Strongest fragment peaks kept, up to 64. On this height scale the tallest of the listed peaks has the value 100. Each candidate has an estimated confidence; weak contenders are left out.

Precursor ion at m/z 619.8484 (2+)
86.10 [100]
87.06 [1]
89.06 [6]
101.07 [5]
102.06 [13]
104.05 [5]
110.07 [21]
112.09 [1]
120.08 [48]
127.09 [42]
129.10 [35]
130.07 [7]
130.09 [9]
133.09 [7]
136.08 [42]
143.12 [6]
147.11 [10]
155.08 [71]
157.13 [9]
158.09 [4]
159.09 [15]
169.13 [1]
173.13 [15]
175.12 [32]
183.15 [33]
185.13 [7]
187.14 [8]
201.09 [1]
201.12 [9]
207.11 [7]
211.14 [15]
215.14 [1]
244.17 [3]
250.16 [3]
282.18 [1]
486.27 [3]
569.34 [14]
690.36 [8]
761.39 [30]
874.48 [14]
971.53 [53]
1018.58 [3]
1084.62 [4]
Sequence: GPLPLASLWER [99%]
Modified residues: none; Elemental formula: C58H91N15O15; Calculated monoisotopic mass: 1237.6819 Da; Mass error: +0.3 ppm; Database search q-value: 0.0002; Precursor neutral mass: 1237.682 Da
Annotated peaks:
m/z 175.12: y(1)
m/z 690.36: y(5)
m/z 761.39: y(6)
m/z 874.48: y(7)
m/z 971.53: y(8)
m/z 486.27: y(8)(2+)
m/z 1084.62: y(9)
m/z 155.08: b(2)
m/z 158.09: y(1)-NH3
m/z 250.16: b(3)-H2O
m/z 127.09: a(2)
m/z 157.13: LA-CO internal
m/z 173.13: SL-CO internal
m/z 183.15: PL-CO internal
m/z 185.13: LA internal
m/z 201.12: SL internal
m/z 211.14: PL internal
m/z 282.18: PLA internal
m/z 86.10: imm L/I
m/z 102.06: imm E
m/z 112.09: imm R-NH3
m/z 159.09: imm W

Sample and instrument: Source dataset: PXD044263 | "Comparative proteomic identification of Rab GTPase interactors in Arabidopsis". Sample organism: Arabidopsis thaliana. Experimental condition: strain: Col-0; material: roots; treatment: naphthyl acetic acid; dose: 5 µM; time: 3 days after treatment (17 days growth); medium: 0.3x Murashige and Skoog, 1% sucrose, liquid; extract: anti-GFP co-immunoprecipitation of crosslinked microsomes. The proteins had been digested by trypsin. These spectra were measured on Q Exactive.